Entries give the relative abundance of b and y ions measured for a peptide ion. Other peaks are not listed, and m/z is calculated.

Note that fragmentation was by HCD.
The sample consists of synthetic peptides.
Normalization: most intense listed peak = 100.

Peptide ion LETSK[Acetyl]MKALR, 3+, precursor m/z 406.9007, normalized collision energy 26
175.12(4) y1
243.13(12) b2
288.20(2) y2
359.24(8) y3
394.74(12) y6++
438.26(20) y7++
487.34(10) y4
488.78(100) y8++
553.31(44) y9++
618.38(13) y5
788.48(6) y6
875.51(5) y7

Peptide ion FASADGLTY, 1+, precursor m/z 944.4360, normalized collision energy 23
219.11(4) b2
283.13(12) y2
306.14(4) b3
377.18(4) b4
396.21(2) y3
453.23(2) y4
492.21(38) b5
549.23(17) b6
568.26(10) y5
639.30(11) y6
662.31(100) b7
726.33(23) y7
763.36(64) b8
797.37(2) y8

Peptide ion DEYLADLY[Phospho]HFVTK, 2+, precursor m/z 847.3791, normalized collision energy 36
147.11(12) y1
245.08(100) b2
248.16(16) y2
347.23(4) y3
408.14(44) b3
494.30(6) y4
587.27(7) y9++
631.36(17) y5
643.81(3) y10++
874.39(12) y6
987.47(19) y7
1102.50(20) y8
1173.53(34) y9
1286.62(10) y10
1449.68(4) y11